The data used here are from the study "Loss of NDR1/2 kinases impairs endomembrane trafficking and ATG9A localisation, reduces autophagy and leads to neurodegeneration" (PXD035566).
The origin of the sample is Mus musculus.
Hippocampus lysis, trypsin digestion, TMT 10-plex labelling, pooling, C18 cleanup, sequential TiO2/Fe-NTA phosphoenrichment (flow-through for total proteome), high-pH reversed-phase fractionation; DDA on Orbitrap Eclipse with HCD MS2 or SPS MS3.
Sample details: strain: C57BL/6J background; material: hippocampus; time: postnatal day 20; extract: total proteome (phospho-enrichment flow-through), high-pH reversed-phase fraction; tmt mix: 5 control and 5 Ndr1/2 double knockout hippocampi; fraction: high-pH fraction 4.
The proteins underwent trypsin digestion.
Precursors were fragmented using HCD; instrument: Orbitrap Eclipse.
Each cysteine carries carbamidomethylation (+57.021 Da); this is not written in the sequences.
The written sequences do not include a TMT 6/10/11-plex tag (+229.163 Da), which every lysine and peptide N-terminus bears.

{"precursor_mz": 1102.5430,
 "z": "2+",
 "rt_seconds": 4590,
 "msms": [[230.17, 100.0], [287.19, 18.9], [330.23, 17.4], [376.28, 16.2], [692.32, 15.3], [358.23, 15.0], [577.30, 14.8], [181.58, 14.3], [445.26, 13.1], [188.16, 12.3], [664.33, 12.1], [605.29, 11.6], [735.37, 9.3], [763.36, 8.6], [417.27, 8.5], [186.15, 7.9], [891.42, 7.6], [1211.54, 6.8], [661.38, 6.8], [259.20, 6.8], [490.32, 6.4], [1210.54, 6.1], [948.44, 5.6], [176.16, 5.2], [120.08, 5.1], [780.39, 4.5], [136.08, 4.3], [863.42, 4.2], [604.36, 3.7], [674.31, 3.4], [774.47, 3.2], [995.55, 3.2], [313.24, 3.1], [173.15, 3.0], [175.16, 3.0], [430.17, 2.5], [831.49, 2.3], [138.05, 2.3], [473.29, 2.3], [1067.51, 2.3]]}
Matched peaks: imm(F) 120.08, imm(Y) 136.08, tag ion 230.17, a1 259.20, b1 287.19, a2 330.23, b2 358.23, y1 376.28, a3 417.27, b3 445.26, y2-NH3 473.29, y2 490.32, a4 577.30, y3 604.36, b4 605.29, y4 661.38, a5 664.33, b5-H2O 674.31, b5 692.32, a6 735.37, b6 763.36, y5 774.47, y6 831.49, a7 863.42, b7 891.42, b8 948.44, b10 1210.54, b10 13C 1211.54
Proposed peptide: GASCSAQGFDYGLGNNK
Estimated confidence: firm, 99%
PTMs: only the fixed ones | Calculated mass: 2203.0734 Da | Explained intensity: 84% | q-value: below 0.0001 | Source protein: E3 ubiquitin-protein ligase MYCBP2 (Mycbp2, Q7TPH6) | Residues: 2717-2733 | Organism: Mus musculus | Observed mass: 2203.071 Da